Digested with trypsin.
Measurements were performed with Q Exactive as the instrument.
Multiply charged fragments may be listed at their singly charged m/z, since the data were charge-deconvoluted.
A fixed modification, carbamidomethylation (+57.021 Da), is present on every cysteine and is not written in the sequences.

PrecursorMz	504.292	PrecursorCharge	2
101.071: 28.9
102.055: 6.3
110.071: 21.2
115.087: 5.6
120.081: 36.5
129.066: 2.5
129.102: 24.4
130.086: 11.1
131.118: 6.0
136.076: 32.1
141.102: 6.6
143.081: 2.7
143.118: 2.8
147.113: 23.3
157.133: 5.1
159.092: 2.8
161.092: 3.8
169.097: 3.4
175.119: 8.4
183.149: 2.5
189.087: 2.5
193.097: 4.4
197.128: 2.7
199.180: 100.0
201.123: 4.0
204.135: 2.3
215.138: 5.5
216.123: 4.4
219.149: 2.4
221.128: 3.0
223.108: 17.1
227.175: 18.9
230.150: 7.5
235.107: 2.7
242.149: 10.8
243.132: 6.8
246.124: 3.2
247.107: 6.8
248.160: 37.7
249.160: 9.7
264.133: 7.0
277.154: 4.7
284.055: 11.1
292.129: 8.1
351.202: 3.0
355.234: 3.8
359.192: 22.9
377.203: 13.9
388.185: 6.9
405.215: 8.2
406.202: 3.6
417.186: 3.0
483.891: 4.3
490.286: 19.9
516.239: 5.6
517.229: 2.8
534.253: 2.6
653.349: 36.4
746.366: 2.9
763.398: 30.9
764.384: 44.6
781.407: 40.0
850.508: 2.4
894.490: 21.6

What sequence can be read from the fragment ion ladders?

Precursor neutral mass is 1006.569 Da (m/z 504.292, charge state 2+).

The y series goes from the C-terminus, and its starting value is water plus a proton (19.018):
y1 147.113: +128.095 = K
y2 248.160: +101.047 = T
y3 377.203: +129.043 = E
y4 490.286: +113.083 = L/I
y5 653.349: +163.063 = Y
y6 781.407: +128.058 = Q
y7 894.490: +113.083 = L/I
Subtracting the last y ion from MH+: 113.09 = L/I

Take a proton (1.007) as the start and read the b series from the N-terminus:
b2 227.175: +226.168 = possibly L/I + L/I
b3 355.234: +128.059 = Q

Matched peptide: LLQYLETK. Calculated mass: 1006.570 Da. The ladders do not distinguish L from I.

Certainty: 99%
Ion assignments: 101.071 (Imm-Q), 102.055 (Imm-E), 129.102 (y1-18), 130.086 (y1-17), 136.076 (Imm-Y), 147.113 (y1), 199.180 (a2), 215.138 (int(LE-28)), 227.175 (b2), 230.150 (y2-18), 242.149 (int(LQ)), 243.132 (int(LE)), 248.160 (y2), 249.160 (int(YL-28)), 264.133 (int(QY-28)), 277.154 (int(YL)), 292.129 (int(QY)), 355.234 (b3), 359.192 (y3-18), 377.203 (y3), 405.215 (int(LQY)), 490.286 (y4), 534.253 (int(QYLE)), 653.349 (y5), 763.398 (y6-18), 764.384 (y6-17), 781.407 (y6), 894.490 (y7)